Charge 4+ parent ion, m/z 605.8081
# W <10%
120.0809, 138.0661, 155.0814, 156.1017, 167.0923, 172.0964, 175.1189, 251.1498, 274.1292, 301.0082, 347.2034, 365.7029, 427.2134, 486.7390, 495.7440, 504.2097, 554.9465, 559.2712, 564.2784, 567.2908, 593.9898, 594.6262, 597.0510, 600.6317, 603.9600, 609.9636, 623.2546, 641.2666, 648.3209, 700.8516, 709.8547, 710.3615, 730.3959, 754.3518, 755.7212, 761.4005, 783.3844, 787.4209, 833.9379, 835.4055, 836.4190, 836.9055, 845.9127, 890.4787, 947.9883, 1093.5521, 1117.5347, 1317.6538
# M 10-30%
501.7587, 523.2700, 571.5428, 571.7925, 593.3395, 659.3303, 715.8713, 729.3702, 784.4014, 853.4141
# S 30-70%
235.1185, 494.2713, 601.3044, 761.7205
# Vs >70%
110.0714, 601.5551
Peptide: HPGSFDIVHIK(+72.02)DSQGHVFATR (prob. 90%)
Modifications: lactylation on K11
Molecular formula: C108H162N32O32
Intensity explained: 91%
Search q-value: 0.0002
Precursor neutral mass: 2419.203 Da
Stretches of unproven order: S4-F5, S13-Q14, A19-T20
Explained peaks: 175.1189 is y1 | 347.2034 is y3 | 494.2713 is y4 | 593.3395 is y5 | 730.3959 is y6 | 365.7029 is y6^2+ | 787.4209 is y7 | 501.7587 is y9^2+ | 1117.5347 is y10 | 559.2712 is y10^2+ | 1317.6538 is y11 | 659.3303 is y11^2+ | 715.8713 is y12^2+ | 784.4014 is y13^2+ | 523.2700 is y13^3+ | 833.9379 is y14^2+ | 890.4787 is y15^2+ | 593.9898 is y15^3+ | 947.9883 is y16^2+ | 710.3615 is y18^3+ | 1093.5521 is y19^2+ | 729.3702 is y19^3+ | 761.7205 is y20^3+ | 571.5428 is y20^4+ | 235.1185 is b2 | 641.2666 is b6 | 754.3518 is b7 | 853.4141 is b8 | 427.2134 is b8^2+ | 495.7440 is b9^2+ | 709.8547 is b12^2+ | 845.9127 is b15^2+ | 564.2784 is b15^3+ | 609.9636 is b16^3+ | 274.1292 is b3-H2O | 623.2546 is b6-H2O | 835.4055 is b8-H2O | 486.7390 is b9-H2O^2+ | 700.8516 is b12-H2O^2+ | 836.9055 is b15-H2O^2+ | 601.3044 is precursor-H2O^4+ | 601.5551 is precursor-NH3^4+ | 155.0814 is internal-PG | 251.1498 is internal-HI | 504.2097 is internal-PGSFD | 110.0714 is imm H | 120.0809 is imm F | 571.7925 is y20^4+ isotope

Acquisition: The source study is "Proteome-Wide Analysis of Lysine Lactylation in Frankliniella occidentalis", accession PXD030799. Taxonomy: Frankliniella sp. BIOUG14947-G11. Sample conditions: material: whole insect; extract: anti-lactyllysine immunoaffinity enrichment. Protease used: trypsin. MS2 spectra: HCD, acquired on Q Exactive HF.